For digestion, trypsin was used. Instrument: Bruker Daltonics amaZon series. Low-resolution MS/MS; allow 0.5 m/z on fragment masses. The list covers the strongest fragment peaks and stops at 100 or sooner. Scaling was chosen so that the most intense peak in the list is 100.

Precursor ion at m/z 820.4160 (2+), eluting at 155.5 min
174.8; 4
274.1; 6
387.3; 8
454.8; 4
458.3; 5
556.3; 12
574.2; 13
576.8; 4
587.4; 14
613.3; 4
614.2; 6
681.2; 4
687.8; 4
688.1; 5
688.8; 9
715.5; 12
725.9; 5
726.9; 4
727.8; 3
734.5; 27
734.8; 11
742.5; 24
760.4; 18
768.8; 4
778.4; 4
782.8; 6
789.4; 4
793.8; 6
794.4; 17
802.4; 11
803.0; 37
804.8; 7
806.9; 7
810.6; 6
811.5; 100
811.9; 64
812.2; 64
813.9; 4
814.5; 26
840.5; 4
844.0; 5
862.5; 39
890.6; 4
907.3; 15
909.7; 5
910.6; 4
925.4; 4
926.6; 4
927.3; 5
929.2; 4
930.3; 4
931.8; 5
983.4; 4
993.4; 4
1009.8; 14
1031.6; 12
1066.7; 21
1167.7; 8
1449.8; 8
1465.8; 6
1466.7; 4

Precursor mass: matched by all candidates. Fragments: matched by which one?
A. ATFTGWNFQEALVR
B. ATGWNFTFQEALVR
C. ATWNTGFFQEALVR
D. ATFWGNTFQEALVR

C, which is ATWNTGFFQEALVR. The counts of b and y ions that match are 11 for A, 12 for B, 15 for C and 11 for D.

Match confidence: 0.99
Assignments:
387.3  y3
458.3  y4
587.4  y5
715.5  y6
862.5  y7
1009.8  y8
1066.7  y9
1167.7  y10
734.5  y12 2+
574.2  b5
778.4  b7
925.4  b8
1465.8  b13
1449.8  y12-H2O
556.3  b5-H2O
613.3  b6-H2O
614.2  b6-NH3
760.4  b7-H2O
907.3  b8-H2O
811.5  p-H2O 2+
1466.7  b13 isotope